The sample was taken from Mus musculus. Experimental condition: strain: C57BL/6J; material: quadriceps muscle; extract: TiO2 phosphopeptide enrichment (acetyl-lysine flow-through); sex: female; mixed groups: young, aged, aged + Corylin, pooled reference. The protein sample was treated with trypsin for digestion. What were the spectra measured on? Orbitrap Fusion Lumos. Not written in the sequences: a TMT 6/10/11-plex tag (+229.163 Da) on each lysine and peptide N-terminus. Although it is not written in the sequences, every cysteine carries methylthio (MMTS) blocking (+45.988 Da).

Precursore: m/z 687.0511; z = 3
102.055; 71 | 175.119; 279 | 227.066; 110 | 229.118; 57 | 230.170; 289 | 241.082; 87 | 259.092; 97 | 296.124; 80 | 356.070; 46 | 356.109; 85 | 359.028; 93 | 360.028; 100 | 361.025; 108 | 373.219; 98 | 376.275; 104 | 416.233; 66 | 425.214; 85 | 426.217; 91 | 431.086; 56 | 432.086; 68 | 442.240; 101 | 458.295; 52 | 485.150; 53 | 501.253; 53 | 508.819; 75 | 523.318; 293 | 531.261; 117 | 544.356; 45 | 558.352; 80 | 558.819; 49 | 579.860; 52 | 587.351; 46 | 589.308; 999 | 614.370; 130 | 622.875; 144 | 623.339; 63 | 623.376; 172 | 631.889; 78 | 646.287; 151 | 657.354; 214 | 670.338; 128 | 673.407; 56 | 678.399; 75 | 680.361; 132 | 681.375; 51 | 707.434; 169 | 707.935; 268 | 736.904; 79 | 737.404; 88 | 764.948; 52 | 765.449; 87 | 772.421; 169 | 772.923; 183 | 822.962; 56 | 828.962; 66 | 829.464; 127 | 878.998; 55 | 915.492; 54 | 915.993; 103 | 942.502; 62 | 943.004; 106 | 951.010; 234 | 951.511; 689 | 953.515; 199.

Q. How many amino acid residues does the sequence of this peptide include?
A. Peptide length = 14 residues.

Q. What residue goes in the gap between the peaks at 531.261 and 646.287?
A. The gap is 115.026, which matches aspartate (D), residue mass 115.027.

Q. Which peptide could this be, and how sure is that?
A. AN(+0.98)DDLKENIAIVER [0.98]

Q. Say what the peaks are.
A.
* 175.119 = y1+
* 587.351 = y5+
* 707.434 = y10++
* 764.948 = y11++
* 416.233 = b2+
* 531.261 = b3+
* 646.287 = b4+
* 558.819 = b6++
* 623.339 = b7++
* 680.361 = b8++
* 736.904 = b9++
* 772.421 = b10++
* 828.962 = b11++
* 681.375 = precursor-NH3+++
* 102.055 = immonium E
* 230.170 = tag ion
* 707.935 = y10++ 13C
* 737.404 = b9++ 13C
* 765.449 = y11++ 13C
* 772.923 = b10++ 13C
* 829.464 = b11++ 13C

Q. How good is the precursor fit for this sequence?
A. The theoretical m/z is 687.0527, which gives an error of -2.3 ppm.

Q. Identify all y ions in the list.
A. y1, y5, y10 and y11.